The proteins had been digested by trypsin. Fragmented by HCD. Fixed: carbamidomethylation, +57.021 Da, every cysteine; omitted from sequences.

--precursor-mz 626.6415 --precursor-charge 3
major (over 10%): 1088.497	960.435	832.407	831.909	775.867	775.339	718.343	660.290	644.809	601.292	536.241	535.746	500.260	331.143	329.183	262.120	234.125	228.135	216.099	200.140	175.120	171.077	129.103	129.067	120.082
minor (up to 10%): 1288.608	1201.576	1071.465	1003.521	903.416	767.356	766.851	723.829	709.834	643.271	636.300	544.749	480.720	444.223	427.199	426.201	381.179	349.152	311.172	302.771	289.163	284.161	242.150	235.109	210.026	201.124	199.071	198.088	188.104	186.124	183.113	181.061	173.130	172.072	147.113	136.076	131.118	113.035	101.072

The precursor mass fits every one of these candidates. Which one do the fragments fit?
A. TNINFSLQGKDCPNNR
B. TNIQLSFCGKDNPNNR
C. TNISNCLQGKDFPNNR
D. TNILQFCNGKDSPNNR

Choice A, TNINFSLQGKDCPNNR.

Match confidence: secure
Peak assignments:
175.120,y1+
289.163,y2+
500.260,y4+
660.290,y5+
903.416,y7+
960.435,y8+
480.720,y8++
1088.497,y9+
544.749,y9++
1201.576,y10+
601.292,y10++
1288.608,y11+
644.809,y11++
718.343,y12++
831.909,y14++
216.099,b2+
329.183,b3+
643.271,y5-NH3+
1071.465,y9-NH3+
535.746,y9-H2O++
536.241,y9-NH3++
636.300,y11-NH3++
709.834,y12-NH3++
766.851,y13-NH3++
198.088,b2-H2O+
199.071,b2-NH3+
311.172,b3-H2O+
426.201,b4-NH3+
188.104,a2+
173.130,int(SL-CO)
183.113,int(SL-H2O)
186.124,int(GK)
200.140,int(NI-CO)
201.124,int(SL)
228.135,int(NI)
234.125,int(NF-CO)
235.109,int(FS)
242.150,int(LQ)
262.120,int(NF)
331.143,int(NFS-H2O)
349.152,int(NFS)
101.072,imm(Q)
120.082,imm(F)
767.356,y13-NH3++ isotope
832.407,y14++ isotope